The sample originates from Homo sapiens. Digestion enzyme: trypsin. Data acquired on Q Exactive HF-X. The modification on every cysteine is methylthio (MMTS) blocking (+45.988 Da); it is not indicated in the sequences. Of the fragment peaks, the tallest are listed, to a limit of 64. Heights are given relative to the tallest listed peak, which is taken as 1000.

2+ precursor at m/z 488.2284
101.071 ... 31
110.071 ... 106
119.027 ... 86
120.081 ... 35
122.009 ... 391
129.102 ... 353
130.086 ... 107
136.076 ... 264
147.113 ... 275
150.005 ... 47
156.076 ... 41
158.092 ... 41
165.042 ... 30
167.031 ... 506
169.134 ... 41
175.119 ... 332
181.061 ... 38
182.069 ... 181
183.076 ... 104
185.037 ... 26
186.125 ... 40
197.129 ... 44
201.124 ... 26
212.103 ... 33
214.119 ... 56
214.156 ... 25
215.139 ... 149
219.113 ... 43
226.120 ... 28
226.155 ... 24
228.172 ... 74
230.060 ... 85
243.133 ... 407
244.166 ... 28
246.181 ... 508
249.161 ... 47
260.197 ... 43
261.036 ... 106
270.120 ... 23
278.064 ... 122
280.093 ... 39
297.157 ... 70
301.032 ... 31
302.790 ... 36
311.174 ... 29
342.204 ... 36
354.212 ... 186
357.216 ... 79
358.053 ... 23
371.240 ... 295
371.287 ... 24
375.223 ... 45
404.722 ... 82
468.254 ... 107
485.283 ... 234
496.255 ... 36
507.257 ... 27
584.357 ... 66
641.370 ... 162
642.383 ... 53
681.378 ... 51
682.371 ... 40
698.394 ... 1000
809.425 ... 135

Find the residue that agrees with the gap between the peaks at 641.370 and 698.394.
For a gap of 57.024, the match is glycine (G), with residue mass 57.021.

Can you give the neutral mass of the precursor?
974.442 Da, where the mass equals 2 times (m/z − 1.00728).

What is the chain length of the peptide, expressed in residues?
Its length is 9 residues.

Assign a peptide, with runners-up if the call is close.
CQGGVNPVR
Chance of being right: 0.99
Alternatives: none

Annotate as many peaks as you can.
y7 = 698.394, a1 = 122.009, y1 = 175.119, y3 = 371.240, y4 = 485.283, y3-NH3 = 354.212, y6 = 641.370, y8-NH3 = 809.425, b2 = 278.064, y4-NH3 = 468.254, b2-NH3 = 261.036, y5 = 584.357, internal-VN = 214.119, internal-PV = 197.129, y1-NH3 = 158.092, internal-PV-CO = 169.134, internal-VN-CO = 186.125, internal-NP = 212.103, imm(Q) = 101.071, internal-VNP = 311.174

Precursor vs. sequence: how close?
The m/z should be 488.2286 in theory, so the error is -0.4 ppm.

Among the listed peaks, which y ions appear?
y1, y3, y4, y5, y6 and y7.